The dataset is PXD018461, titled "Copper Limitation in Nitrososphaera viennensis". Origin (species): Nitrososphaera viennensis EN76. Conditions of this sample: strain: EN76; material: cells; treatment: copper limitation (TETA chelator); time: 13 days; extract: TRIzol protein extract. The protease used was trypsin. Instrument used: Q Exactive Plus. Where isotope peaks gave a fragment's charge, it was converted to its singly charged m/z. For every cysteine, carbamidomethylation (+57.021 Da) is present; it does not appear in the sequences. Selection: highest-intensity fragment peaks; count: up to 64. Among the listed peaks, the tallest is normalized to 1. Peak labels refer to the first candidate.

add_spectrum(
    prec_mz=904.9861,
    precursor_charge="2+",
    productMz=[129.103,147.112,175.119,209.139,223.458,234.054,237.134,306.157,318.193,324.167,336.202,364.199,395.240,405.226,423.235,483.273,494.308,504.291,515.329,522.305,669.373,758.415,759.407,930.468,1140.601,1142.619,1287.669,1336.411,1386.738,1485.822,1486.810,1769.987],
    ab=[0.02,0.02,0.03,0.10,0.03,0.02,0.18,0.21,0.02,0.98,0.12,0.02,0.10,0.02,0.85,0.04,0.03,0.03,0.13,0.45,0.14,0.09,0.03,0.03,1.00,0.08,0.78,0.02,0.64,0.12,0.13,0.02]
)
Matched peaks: 1140.60 y11, 324.17 b3, 423.24 b4, 1287.67 y12, 1386.74 y13, 522.31 b5, 306.16 b3-H2O, 237.13 int. VH, 669.37 b6, 515.33 y5, 336.20 int. VHV, 209.14 int. VH-CO, 395.24 a4, 758.42 y7, 483.27 int. HVVF, 175.12 y1, 494.31 a5, 930.47 y9, 504.29 b5-H2O, 405.23 b4-H2O
ID: SVHVVFPLGDQDVAGIR
Probability correct: 99%
Runners-up: none close
Elemental formula: C81H129N23O24; Monoisotopic mass: 1807.9581 Da; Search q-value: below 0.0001; Protein match: Putative cysteine synthase (cysM1, A0A060HR66); Residues: 292-308; Protein's organism: Nitrososphaera viennensis; Residues whose order the peaks leave open: S1-H3, P7-L8, G9-D10, Q11-D12, V13-I16